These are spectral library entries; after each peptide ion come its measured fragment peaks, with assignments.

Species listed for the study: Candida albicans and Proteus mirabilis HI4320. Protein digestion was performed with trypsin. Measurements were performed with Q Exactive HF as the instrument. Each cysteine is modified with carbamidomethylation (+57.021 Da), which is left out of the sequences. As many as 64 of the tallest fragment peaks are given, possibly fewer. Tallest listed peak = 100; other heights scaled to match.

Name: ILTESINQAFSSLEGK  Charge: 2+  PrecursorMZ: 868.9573
120.080	34	Imm-F
129.102	42	y1-18
130.086	20	y1-17
136.065	9	?
136.075	47	?
141.102	9	?
147.113	26	y1
155.081	16	?
169.133	9	?
173.129	9	int. SI-28
175.119	18	?
183.149	14	?
185.164	10	?
197.128	22	int. LT-18
198.087	12	?
199.180	100	a2
201.123	17	int. SI
203.102	17	int. TE-28
203.121	9	?
204.134	43	y2
212.103	26	?
213.086	16	int. TE-18
215.139	15	int. LT
216.111	13	?
227.175	51	b2
231.097	25	int. TE
233.131	19	?
243.109	17	int. NQ
256.166	12	?
261.126	12	?
267.117	9	?
268.166	12	?
280.165	9	?
300.119	27	int. TES-18
302.795	12	?
304.128	14	?
310.211	15	b3-18
314.146	14	int. NQA
315.166	27	y3-18
318.129	14	int. TES
325.188	15	?
328.223	16	b3
332.163	20	?
333.175	27	y3
398.240	9	?
402.271	14	?
413.202	18	?
446.260	20	y4
496.247	8	?
526.291	10	b5-18
533.292	26	y5
620.328	36	y6
657.364	21	?
767.390	31	y7
838.424	28	y8
949.458	12	y9-17
959.533	15	?
960.523	12	?
966.472	12	?
983.490	10	?
984.477	10	?
1080.532	25	y10
1183.531	10	?
1281.662	8	?
Reliability: confident, 99%

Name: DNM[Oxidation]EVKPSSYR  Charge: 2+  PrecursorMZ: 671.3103
121.726	6	?
129.103	21	?
136.062	9	?
155.093	7	?
155.326	6	?
158.093	6	y1-17
175.119	59	y1
217.037	14	?
230.077	12	b2
237.134	8	?
252.146	11	?
295.151	27	?
302.796	9	?
302.830	15	?
312.178	11	?
313.116	8	b3-64
345.674	6	?
377.112	9	b3
387.198	19	?
394.222	13	?
464.179	6	?
496.264	11	?
507.229	10	?
524.256	24	?
536.131	7	?
609.298	53	y5
626.303	17	?
640.604	7	?
643.330	100	?
654.372	17	?
737.394	17	y6
965.495	11	y8
973.988	8	?
Reliability: confident, 99%